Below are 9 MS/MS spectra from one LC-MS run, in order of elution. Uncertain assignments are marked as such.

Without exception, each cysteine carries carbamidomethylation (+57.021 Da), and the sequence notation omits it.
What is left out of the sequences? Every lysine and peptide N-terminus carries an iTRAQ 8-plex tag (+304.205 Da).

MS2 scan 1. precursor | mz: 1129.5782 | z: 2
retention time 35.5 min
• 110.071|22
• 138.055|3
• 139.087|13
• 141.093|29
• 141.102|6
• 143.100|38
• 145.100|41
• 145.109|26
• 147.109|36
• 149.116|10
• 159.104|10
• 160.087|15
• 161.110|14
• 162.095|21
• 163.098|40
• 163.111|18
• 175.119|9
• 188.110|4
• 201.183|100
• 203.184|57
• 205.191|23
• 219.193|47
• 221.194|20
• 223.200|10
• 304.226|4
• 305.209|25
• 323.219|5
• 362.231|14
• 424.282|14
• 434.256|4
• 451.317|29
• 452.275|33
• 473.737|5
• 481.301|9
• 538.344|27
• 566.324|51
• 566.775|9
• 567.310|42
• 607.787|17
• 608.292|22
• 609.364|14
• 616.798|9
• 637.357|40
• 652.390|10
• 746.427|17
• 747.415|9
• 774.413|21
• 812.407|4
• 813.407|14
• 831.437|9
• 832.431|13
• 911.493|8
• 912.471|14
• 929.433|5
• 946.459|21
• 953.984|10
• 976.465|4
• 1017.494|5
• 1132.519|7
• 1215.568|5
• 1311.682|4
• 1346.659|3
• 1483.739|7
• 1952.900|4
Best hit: FNAHGDAN(deam)TIVCNSK selected as M+1
Probability correct: 0.80
Other candidates: FNAHGDANTIVCN(deam)SK selected as M+1, 0.10
Measured neutral mass: 2257.142 Da (M+1 peak)
Fragment ions (top candidate):
Imm-H: 110.071
cleaved tag: 305.209
a1: 424.282
y1: 451.317
b1: 452.275
y2: 538.344
b2: 566.324
b8(2+): 566.775
b9-18(2+): 608.292
a3: 609.364
b3: 637.357
y3: 652.390
a4: 746.427
b4: 774.413
b5: 831.437
y5: 911.493
b6-17: 929.433
b6: 946.459
b7: 1017.494
b8: 1132.519
b9-18: 1215.568
y9: 1311.682
b10: 1346.659
y11: 1483.739

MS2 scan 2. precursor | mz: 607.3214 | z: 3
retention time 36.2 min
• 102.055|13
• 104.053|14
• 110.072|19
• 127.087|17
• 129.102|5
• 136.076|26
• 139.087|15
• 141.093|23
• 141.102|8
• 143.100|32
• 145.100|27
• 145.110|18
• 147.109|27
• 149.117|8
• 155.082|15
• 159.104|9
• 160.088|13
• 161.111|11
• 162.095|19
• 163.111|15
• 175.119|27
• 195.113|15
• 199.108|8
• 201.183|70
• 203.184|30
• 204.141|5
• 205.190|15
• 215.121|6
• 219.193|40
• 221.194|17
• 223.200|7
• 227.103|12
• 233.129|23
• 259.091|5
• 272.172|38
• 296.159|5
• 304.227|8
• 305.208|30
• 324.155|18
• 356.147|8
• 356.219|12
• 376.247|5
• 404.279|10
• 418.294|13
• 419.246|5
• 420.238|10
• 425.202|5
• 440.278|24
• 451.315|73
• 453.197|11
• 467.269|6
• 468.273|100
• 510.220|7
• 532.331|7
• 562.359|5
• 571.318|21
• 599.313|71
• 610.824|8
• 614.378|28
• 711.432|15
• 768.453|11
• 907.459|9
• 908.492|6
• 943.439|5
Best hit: YMPPEEGPYK selected as M+1
Probability correct: 0.99
PTMs: only the fixed ones
Molecular formula: C70[13C]14H127N17[15N]2O23S
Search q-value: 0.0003
Measured neutral mass: 1818.942 Da (M+1 peak)
Order taken from the database: P3-E6
Fragment ions:
Imm-E: 102.055
Imm-M: 104.053
Imm-Y: 136.076
cleaved tag: 305.208
int(PPE): 324.155
y3(2+): 356.219
a1: 440.278
y1: 451.315
int(PPEE): 453.197
b1: 468.273
int(PPEEG): 510.220
a2: 571.318
b2: 599.313
y8(2+): 610.824
y2: 614.378
y3: 711.432
y4: 768.453

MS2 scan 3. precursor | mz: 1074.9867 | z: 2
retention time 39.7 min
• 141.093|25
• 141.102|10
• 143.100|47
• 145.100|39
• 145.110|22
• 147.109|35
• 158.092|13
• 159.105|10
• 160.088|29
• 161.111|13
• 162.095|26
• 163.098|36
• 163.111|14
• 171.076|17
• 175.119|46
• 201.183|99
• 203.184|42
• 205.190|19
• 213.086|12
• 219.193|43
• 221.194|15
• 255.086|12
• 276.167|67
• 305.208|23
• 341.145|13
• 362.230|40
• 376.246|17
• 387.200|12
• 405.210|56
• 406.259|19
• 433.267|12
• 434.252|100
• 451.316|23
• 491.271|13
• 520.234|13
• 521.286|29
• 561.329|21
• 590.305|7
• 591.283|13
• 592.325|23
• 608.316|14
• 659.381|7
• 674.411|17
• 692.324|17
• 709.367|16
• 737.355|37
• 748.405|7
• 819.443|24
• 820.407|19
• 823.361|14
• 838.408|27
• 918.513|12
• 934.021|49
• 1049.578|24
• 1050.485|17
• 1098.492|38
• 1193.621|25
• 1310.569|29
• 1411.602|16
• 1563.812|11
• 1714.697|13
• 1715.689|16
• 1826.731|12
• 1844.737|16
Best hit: ESSETPDQFMTADETR selected as M+1
Probability correct: 0.99
PTMs: only the fixed ones
Molecular formula: C81[13C]7H138N23[15N]O36S
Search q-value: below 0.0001
Measured neutral mass: 2147.959 Da (M+1 peak)
Order taken from the database: P6-D7, Q8-F9
Fragment ions:
y1-17: 158.092
y1: 175.119
y2: 276.167
int(PDQ): 341.145
y3-18: 387.200
y3: 405.210
a1: 406.259
b1: 434.252
y4: 520.234
b2: 521.286
b3-18: 590.305
y5: 591.283
b3: 608.316
y6: 692.324
a4: 709.367
b4: 737.355
b5-18: 820.407
y7: 823.361
b5: 838.408
b7: 1050.485
y9: 1098.492
y11: 1310.569
y12: 1411.602
y15: 1714.697
y15 M+1: 1715.689

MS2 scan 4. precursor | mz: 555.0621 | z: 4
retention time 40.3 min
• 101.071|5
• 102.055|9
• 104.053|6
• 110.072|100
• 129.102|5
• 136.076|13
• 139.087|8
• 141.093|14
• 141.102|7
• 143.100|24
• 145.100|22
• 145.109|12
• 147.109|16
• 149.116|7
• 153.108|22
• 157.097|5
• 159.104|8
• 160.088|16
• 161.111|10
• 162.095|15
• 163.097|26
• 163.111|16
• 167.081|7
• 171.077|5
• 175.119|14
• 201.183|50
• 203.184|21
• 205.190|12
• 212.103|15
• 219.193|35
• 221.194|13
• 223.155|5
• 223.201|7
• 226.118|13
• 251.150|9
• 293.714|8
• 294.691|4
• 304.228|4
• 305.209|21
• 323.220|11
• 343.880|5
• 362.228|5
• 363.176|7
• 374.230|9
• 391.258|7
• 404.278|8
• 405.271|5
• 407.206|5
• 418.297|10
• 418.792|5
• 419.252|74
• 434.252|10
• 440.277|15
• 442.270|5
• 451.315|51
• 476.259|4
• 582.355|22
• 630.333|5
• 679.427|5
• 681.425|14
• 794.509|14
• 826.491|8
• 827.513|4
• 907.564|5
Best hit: NPNTSEPQHLLVMK selected as M+1
Probability correct: 0.80
Measured neutral mass: 2216.219 Da (M+1 peak)
Fragment ions:
Imm-Q: 101.071
Imm-E: 102.055
Imm-M: 104.053
Imm-H: 110.072
cleaved tag: 305.209
int(PQH): 363.176
a1: 391.258
b1: 419.252
y1: 451.315
int(PQHL): 476.259
y2: 582.355
y3: 681.425
y4: 794.509

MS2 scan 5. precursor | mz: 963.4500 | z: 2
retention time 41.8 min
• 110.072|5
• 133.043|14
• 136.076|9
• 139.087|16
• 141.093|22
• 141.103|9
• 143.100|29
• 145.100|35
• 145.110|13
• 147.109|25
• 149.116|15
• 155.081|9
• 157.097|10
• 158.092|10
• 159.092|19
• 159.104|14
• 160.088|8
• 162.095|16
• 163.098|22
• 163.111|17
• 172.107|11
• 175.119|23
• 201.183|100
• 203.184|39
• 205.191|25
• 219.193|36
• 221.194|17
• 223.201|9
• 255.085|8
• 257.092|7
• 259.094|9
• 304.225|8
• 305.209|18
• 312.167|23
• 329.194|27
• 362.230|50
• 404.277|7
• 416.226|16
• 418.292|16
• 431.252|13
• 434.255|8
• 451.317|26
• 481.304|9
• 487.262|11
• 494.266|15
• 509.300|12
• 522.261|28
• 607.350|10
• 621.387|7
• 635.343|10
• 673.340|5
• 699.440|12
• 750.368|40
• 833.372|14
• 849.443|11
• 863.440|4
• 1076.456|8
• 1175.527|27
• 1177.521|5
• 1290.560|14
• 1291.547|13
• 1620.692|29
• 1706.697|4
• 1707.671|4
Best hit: GCIDVNECWASPGR selected as M+1
Probability correct: 0.99
PTMs: only the fixed ones
Molecular formula: C73[13C]7H125N24[15N]O26S2
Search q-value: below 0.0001
Measured neutral mass: 1924.885 Da (M+1 peak)
Order taken from the database: N6-E7, P12-G13
Fragment ions:
Imm-C(cam): 133.043
y1-17: 158.092
Imm-W: 159.092
y1: 175.119
y3-17: 312.167
y3: 329.194
b1: 362.230
y4: 416.226
y5: 487.262
a2: 494.266
b2: 522.261
a3: 607.350
b3: 635.343
y6: 673.340
b4: 750.368
y7: 833.372
b5: 849.443
y9: 1076.456
y10: 1175.527
y11: 1290.560

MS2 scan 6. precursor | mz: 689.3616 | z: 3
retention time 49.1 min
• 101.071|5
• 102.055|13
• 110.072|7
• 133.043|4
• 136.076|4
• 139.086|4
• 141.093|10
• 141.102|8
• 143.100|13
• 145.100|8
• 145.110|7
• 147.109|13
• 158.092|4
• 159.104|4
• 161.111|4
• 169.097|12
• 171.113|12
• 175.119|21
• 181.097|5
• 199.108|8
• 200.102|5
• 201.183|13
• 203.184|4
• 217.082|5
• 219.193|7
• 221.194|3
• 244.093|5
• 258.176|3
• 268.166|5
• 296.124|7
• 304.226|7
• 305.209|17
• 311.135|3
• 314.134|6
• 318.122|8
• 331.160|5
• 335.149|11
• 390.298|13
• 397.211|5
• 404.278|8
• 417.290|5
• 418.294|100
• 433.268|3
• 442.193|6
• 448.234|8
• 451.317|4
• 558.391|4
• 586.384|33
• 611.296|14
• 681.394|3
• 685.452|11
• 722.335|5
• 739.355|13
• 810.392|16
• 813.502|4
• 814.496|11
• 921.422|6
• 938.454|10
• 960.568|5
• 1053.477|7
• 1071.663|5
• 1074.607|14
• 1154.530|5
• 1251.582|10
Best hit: LPAVEPTDQAQYLCR selected as M+1
Probability correct: 0.99
PTMs: only the fixed ones
Molecular formula: C83[13C]7H145N24[15N]O28S
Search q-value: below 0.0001
Measured neutral mass: 2065.063 Da (M+1 peak)
Order taken from the database: P2-A3
Fragment ions:
Imm-Q: 101.071
Imm-E: 102.055
Imm-C(cam): 133.043
Imm-Y: 136.076
int(PA-28): 141.102
y1-17: 158.092
int(PA): 169.097
int(AV): 171.113
y1: 175.119
int(PT-18): 181.097
int(PT): 199.108
int(QA): 200.102
int(TD): 217.082
int(DQ): 244.093
int(PAV): 268.166
int(PTD-18): 296.124
int(PTD): 314.134
y2-17: 318.122
y2: 335.149
a1: 390.298
b1: 418.294
int(PTDQ): 442.193
y3: 448.234
a3: 558.391
b3: 586.384
y4: 611.296
b4: 685.452
y5-17: 722.335
y5: 739.355
y6: 810.392
b5: 814.496
y7-17: 921.422
y7: 938.454
y8: 1053.477
y9: 1154.530
y10: 1251.582

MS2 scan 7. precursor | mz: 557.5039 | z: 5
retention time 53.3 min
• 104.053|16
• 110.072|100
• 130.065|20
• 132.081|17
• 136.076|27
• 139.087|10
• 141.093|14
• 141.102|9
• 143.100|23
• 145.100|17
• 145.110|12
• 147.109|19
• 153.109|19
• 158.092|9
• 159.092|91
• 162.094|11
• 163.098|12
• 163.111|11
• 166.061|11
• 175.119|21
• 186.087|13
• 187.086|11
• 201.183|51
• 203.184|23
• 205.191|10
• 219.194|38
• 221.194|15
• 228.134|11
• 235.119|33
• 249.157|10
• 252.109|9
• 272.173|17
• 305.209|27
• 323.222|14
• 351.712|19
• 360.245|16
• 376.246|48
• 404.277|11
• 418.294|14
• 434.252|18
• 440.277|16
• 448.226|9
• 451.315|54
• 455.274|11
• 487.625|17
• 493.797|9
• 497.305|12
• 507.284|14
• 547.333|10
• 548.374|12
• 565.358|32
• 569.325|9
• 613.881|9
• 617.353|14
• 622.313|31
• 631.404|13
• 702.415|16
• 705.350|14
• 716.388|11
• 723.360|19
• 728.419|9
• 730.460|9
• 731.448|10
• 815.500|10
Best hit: AMDTWLNADPHNVVVLHNK selected as M+1
Probability correct: 0.95
PTMs: only the fixed ones
Molecular formula: C110[13C]14H196N34[15N]2O34S
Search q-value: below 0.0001
Measured neutral mass: 2782.483 Da (M+1 peak)
Order taken from the database: W5-D9, N12-V15
Fragment ions:
Imm-M: 104.053
Imm-H: 110.072
int(NA-28): 158.092
Imm-W: 159.092
int(NA): 186.087
int(LN): 228.134
int(PH): 235.119
int(HN): 252.109
cleaved tag: 305.209
y3(2+): 351.712
b1: 376.246
int(PHNV): 448.226
y1: 451.315
y9(3+): 455.274
y10(3+): 487.625
b2: 507.284
y2: 565.358
y8(2+): 613.881
b3: 622.313
y3: 702.415
b4-18: 705.350
b4: 723.360
y4: 815.500

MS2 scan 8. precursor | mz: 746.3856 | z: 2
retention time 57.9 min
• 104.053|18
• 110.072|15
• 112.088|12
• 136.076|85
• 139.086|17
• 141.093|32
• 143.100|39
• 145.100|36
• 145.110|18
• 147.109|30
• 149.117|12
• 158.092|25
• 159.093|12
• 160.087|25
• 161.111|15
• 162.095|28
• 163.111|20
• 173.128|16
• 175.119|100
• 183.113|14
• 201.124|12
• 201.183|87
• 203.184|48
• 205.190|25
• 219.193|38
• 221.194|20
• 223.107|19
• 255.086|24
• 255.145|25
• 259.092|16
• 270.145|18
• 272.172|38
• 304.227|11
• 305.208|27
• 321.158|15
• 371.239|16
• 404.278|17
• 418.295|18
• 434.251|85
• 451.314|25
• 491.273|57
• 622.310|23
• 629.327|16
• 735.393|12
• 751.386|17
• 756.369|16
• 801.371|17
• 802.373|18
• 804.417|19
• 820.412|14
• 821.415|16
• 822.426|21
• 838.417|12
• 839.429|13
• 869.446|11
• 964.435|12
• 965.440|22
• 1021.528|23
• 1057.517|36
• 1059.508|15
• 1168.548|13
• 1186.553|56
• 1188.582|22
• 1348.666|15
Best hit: EGMLSIMSYR selected as M+1
Probability correct: 0.99
PTMs: only the fixed ones
Molecular formula: C57[13C]7H107N16[15N]O19S2
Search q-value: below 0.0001
Measured neutral mass: 1490.757 Da (M+1 peak)
Order taken from the database: I6-Y9
Fragment ions:
Imm-M: 104.053
Imm-R-17: 112.088
Imm-Y: 136.076
y1-17: 158.092
y1: 175.119
cleaved tag: 305.208
y2-17: 321.158
b1: 434.251
b2: 491.273
b3: 622.310
b4: 735.393
y6: 756.369
b5-18: 804.417
b5: 822.426
y7: 869.446
y9: 1057.517

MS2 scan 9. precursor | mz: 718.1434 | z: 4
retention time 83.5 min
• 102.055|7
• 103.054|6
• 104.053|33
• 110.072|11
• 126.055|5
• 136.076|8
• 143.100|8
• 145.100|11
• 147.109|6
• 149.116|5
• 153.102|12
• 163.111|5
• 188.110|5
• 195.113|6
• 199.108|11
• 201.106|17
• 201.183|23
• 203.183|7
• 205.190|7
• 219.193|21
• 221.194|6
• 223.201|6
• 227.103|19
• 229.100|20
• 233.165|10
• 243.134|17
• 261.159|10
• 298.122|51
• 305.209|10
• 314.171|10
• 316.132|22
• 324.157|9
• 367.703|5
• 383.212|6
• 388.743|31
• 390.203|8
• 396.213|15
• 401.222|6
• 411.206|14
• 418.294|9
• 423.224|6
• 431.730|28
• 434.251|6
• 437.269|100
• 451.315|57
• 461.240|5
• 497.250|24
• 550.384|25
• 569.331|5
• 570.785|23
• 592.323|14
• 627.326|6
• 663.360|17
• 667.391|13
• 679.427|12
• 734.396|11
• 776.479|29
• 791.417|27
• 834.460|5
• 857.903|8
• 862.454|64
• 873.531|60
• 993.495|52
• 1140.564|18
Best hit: GTEAAGAMFLEAIPMSIPPEVK selected as M+2
Probability correct: 0.99
PTMs: only the fixed ones
Molecular formula: C115[13C]14H211N29[15N]2O37S2
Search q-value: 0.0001
Measured neutral mass: 2868.544 Da (M+2 peak)
Order taken from the database: G1-E3, L10-I17
Fragment ions:
Imm-E: 102.055
Imm-M: 104.053
int(PP): 195.113
int(PE-28): 199.108
int(PM-28): 201.106
int(PE): 227.103
int(PM): 229.100
int(FL-28): 233.165
int(LE): 243.134
int(FL): 261.159
int(PMS-18): 298.122
int(LEA): 314.171
int(PMS): 316.132
int(PPE): 324.157
y4(2+): 388.743
int(FLE): 390.203
int(PPEV): 423.224
y5(2+): 437.269
y1: 451.315
int(FLEA): 461.240
y2: 550.384
b3: 592.323
b4: 663.360
y3: 679.427
b5: 734.396
y4: 776.479
b6: 791.417
a7: 834.460
b7: 862.454
y5: 873.531
b8: 993.495
b9: 1140.564

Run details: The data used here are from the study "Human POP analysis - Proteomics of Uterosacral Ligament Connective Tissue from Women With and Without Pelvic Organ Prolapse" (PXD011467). The sample originates from Homo sapiens. The study looks for proteins that differ in uterosacral ligament connective tissue between women with pelvic organ prolapse and control women. Tissue from four prolapse patients and four controls was labelled with iTRAQ, and the labelled samples were pooled and analysed together; candidates were checked by western blot. The sample: material: uterosacral ligament connective tissue. The proteins underwent trypsin digestion. Instrument used: Q Exactive.